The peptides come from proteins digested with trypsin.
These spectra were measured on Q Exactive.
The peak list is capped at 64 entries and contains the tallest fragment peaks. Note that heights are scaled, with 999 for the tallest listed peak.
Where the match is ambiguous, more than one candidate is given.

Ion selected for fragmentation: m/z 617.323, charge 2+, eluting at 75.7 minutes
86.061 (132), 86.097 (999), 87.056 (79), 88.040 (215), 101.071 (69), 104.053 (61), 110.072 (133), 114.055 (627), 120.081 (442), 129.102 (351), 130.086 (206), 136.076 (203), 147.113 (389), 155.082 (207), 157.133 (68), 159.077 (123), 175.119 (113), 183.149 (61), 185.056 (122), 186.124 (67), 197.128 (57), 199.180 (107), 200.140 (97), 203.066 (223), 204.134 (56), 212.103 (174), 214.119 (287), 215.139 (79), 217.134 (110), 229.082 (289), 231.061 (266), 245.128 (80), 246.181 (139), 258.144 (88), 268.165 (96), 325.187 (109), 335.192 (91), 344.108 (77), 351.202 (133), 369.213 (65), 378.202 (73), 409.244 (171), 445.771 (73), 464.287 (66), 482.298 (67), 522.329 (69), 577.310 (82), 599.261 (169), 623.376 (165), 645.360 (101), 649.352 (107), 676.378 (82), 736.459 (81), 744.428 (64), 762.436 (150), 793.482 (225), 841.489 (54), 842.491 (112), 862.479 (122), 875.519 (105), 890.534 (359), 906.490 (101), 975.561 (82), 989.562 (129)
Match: (ac)-ADDPGLTLYVK (very strong)
Elemental formula: C56H88N12O19; Calculated monoisotopic mass: 1232.6289 Da; Share of listed intensity explained: 59%; Bond coverage: 10 of 10; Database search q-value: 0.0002; Neutral mass: 1232.631 Da; Residues whose order the peaks leave open: none
Fragment annotation: 86.061 = a1 | 86.097 = imm(L/I) | 88.040 = imm(D) | 114.055 = b1 | 129.102 = y1-18 | 130.086 = y1-17 | 136.076 = imm(Y) | 147.113 = y1 | 155.082 = int. PG | 197.128 = int. LT-18 | 203.066 = int. DD-28 | 215.139 = int. LT | 229.082 = b2 | 231.061 = int. DD | 246.181 = y2 | 268.165 = int. PGL | 344.108 = b3 | 369.213 = int. PGLT | 378.202 = int. TLY | 409.244 = y3 | 445.771 = y8(2+) | 482.298 = int. PGLTL | 522.329 = y4 | 623.376 = y5 | 645.360 = int. PGLTLY | 736.459 = y6 | 793.482 = y7 | 890.534 = y8